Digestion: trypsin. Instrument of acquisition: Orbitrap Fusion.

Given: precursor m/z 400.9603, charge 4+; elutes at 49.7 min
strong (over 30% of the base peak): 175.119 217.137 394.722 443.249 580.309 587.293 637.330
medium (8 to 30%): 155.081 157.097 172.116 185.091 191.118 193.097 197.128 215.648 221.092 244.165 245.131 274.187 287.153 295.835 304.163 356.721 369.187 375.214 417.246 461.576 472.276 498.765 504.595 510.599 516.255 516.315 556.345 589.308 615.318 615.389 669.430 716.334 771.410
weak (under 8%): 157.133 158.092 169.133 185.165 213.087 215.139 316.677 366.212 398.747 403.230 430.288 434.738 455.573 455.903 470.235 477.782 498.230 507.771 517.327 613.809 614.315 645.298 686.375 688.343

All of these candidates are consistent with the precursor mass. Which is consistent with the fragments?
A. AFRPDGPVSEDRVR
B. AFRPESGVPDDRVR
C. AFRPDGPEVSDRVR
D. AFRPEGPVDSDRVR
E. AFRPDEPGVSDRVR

The peptide is AFRPDEPGVSDRVR (E). Matched b and y ions by option: 10 for A, 9 for B, 12 for C, 9 for D and 16 for E.

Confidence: 99%
Annotation: {"175.119": "y1 +R", "274.187": "y2 +V", "430.288": "y3 +R", "215.648": "y3^2+", "316.677": "y5^2+ +SD", "366.212": "y6^2+ +V", "394.722": "y7^2+ +G", "443.249": "y8^2+ +P", "295.835": "y8^3+", "507.771": "y9^2+ +E", "613.809": "y11^2+ +PD", "461.576": "y12^3+ +R", "510.599": "y13^3+ +F", "375.214": "b3 +AFR", "587.293": "b5 +PD", "716.334": "b6 +E", "158.092": "y1-17", "615.318": "y5-17", "771.410": "y7-17", "434.738": "y8-17^2+", "498.765": "y9-18^2+", "191.118": "a2", "688.343": "a6", "155.081": "PG internal", "157.097": "GV internal", "185.091": "PD-28 internal", "213.087": "PD internal", "369.187": "RPD internal", "498.230": "RPDE internal", "516.255": "FRPD internal", "614.315": "y11^2+ isotope"}